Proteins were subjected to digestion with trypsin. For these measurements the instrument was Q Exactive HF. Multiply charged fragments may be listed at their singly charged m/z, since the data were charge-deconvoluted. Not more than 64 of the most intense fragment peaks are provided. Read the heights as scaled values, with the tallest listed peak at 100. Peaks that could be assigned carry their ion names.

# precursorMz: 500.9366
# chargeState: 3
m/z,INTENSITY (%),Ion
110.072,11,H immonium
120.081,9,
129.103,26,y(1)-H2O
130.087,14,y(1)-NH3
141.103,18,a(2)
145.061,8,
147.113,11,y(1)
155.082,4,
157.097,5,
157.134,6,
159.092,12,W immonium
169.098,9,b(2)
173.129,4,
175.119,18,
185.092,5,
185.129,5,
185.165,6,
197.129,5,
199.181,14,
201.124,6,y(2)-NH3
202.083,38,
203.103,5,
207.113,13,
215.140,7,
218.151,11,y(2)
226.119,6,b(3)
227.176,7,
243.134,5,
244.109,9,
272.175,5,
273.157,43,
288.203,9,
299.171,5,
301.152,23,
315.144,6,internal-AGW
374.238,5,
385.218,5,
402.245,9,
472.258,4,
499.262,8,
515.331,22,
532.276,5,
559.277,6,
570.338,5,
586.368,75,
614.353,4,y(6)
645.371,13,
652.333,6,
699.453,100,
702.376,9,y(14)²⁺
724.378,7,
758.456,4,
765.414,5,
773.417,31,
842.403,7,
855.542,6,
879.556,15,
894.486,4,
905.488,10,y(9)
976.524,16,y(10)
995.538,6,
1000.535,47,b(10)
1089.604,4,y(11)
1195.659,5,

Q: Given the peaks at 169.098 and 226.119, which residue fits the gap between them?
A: Delta = 57.021; match: glycine (G) (residue mass 57.021).

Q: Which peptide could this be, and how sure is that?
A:
  PAGWLAGPHLGPEAK: very strong, 99%

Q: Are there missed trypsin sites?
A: There are none.

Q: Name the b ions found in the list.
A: b2, b3 and b10.

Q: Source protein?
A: V8-like Glu-specific endopeptidase (SRIMR7_10225, A0ABY3YWU0), residues 368 to 382.

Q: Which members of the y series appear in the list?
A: y1, y2, y6, y9, y10, y11 and y14.